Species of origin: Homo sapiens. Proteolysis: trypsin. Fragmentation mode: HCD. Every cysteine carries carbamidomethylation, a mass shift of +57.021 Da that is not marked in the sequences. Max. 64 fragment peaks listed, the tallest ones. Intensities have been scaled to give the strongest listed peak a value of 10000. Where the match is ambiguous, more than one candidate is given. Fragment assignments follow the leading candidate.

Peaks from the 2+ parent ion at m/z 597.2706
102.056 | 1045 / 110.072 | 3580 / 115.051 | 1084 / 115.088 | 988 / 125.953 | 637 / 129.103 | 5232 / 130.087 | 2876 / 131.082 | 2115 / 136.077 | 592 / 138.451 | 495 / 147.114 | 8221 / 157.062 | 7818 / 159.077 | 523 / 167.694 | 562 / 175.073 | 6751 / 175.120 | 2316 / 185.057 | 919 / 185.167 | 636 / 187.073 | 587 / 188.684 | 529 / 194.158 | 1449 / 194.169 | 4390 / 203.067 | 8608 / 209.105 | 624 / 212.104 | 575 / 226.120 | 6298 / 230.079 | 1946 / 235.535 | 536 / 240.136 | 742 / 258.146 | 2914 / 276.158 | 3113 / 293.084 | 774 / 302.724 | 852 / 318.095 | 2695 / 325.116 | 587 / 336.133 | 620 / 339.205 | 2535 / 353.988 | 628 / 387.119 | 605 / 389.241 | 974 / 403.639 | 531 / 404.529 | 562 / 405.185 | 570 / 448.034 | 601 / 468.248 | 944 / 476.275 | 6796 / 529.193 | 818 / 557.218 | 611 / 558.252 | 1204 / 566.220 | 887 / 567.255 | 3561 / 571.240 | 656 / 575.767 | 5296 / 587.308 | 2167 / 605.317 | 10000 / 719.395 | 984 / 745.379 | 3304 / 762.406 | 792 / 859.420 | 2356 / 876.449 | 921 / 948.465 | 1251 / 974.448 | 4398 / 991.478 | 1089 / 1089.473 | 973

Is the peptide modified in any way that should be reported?
Yes, the peptide has citrullination on R5.

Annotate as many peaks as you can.
m/z 147.114: y1
m/z 276.158: y2
m/z 389.241: y3
m/z 476.275: y4
m/z 605.317: y5
m/z 762.406: y6
m/z 876.449: y7
m/z 991.478: y8
m/z 203.067: b2
m/z 318.095: b3
m/z 129.103: y1-H2O
m/z 130.087: y1-NH3
m/z 258.146: y2-H2O
m/z 587.308: y5-H2O
m/z 745.379: y6-NH3
m/z 859.420: y7-NH3
m/z 974.448: y8-NH3
m/z 1089.473: y9-NH3
m/z 185.057: b2-H2O
m/z 175.073: a2
m/z 230.079: int(DN)
m/z 102.056: imm. E

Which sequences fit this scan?
SDDNR[+0.9840]ESLEK - near certain

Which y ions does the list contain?
y1, y2, y3, y4, y5, y6, y7 and y8.